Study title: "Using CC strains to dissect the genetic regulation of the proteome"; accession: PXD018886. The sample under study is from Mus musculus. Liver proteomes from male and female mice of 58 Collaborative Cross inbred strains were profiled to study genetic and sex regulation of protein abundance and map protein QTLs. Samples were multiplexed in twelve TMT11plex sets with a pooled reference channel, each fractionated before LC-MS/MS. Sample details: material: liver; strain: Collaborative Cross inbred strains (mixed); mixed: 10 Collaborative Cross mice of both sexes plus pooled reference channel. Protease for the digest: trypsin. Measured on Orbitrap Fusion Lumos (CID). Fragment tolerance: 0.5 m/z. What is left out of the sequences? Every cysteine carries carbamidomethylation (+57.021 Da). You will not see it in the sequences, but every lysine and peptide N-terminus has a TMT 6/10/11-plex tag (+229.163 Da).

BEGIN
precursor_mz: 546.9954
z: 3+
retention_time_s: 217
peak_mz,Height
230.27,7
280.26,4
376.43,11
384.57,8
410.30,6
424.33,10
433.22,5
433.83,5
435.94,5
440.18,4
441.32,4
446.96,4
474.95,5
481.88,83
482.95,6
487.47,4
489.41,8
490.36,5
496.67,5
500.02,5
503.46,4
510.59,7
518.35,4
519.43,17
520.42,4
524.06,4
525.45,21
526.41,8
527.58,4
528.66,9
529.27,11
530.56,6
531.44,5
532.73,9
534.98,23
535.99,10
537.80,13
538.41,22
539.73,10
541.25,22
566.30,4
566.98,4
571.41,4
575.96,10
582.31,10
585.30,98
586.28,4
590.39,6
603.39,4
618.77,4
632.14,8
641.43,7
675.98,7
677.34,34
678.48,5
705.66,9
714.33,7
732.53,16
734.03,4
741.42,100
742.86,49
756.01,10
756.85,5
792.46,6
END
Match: KMEDSTLK
Confidence: confident, 99%
Lower-ranked matches: none close
Modified residues: only the fixed ones
Chemical formula: C63[13C]12H130N13[15N]3O21S
Monoisotopic mass: 1637.9631 Da
Explained intensity: 26%
Cleavages seen: 5 of 7
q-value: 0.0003
Protein match: Sulfotransferase 1 family member D1 (Sult1d1, Q3UZZ6)
Precursor neutral mass: 1637.964 Da
Labelled peaks: {"y1": 376.43, "b3^2+": 424.33, "b4^2+": 481.88, "y2": 489.41, "b5^2+": 525.45, "precursor-H2O^3+": 541.25, "b6^2+": 575.96, "y3": 590.39, "y4": 677.34, "y4 isotope": 678.48, "y5": 792.46}